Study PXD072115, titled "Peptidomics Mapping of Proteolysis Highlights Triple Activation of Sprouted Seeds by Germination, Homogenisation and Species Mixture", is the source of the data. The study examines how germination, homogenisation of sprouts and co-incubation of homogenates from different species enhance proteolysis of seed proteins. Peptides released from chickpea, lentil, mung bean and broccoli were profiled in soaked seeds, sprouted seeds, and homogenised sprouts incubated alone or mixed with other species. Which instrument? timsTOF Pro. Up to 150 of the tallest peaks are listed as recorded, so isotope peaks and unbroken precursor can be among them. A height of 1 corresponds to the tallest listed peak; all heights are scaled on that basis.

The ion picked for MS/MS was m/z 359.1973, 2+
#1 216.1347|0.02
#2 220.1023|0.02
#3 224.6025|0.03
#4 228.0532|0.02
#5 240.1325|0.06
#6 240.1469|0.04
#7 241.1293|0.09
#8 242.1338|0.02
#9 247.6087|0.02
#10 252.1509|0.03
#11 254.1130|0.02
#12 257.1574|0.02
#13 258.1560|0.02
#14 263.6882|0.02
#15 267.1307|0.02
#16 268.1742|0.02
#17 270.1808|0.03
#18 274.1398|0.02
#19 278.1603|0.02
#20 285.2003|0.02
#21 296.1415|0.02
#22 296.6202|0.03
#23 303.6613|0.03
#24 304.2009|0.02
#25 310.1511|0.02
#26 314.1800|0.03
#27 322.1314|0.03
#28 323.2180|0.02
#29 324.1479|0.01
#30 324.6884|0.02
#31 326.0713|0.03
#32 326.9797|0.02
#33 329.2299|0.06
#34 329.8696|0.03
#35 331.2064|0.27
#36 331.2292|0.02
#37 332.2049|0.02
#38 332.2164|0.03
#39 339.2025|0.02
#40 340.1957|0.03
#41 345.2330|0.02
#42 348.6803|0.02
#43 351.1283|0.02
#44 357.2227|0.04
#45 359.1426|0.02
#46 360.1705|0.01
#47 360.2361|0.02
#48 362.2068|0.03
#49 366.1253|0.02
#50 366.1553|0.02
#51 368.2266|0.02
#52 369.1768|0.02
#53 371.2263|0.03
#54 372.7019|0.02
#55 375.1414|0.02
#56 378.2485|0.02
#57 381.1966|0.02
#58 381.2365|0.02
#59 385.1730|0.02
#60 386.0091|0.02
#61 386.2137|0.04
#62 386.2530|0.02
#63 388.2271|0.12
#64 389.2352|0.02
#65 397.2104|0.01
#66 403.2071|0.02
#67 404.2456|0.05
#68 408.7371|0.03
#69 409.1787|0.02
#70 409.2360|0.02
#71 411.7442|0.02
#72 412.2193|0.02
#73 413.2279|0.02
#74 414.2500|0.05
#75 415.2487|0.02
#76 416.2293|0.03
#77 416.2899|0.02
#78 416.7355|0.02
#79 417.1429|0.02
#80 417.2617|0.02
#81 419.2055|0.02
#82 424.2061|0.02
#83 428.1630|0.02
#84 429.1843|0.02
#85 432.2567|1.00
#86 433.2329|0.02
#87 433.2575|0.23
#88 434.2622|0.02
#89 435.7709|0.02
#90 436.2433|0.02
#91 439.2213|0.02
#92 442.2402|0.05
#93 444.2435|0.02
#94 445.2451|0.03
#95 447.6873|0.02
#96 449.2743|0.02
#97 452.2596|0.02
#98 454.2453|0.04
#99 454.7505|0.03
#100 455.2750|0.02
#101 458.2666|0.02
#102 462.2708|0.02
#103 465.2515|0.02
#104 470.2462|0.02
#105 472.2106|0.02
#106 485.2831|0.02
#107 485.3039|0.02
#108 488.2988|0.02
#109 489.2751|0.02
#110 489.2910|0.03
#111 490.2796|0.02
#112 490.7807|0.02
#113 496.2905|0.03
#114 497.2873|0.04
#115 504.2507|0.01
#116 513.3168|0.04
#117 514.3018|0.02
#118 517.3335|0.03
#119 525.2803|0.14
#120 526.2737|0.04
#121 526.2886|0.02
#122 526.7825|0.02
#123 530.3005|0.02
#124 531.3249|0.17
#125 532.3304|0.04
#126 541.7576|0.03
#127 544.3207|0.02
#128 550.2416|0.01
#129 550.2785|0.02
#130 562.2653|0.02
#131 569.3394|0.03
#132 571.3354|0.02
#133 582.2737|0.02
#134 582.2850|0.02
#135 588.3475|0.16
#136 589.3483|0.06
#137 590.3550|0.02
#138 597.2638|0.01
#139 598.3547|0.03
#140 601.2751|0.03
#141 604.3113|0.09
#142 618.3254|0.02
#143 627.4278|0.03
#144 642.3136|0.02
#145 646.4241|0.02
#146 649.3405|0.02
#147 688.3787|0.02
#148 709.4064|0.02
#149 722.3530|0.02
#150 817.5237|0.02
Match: IDGTGVR, 0.95
Modifications: none
Formula: C29H52N10O11
Monoisotopic mass: 716.3817 Da
Matched intensity: 32%
Bond coverage: 4 of 6
Organism: Cicer arietinum
Measured neutral mass: 716.380 Da
Ion assignments:
| m/z | ion |
|---|---|
| 331.2064 | y3 +GVR |
| 432.2567 | y4 +T |
| 489.2751 | y5 +G |
| 604.3113 | y6 +D |
| 257.1574 | y2-NH3 |
| 314.1800 | y3-NH3 |
| 414.2500 | y4-H2O |
| 369.1768 | b4-H2O |
| 433.2575 | y4 isotope |
| 434.2622 | y4 2nd isotope |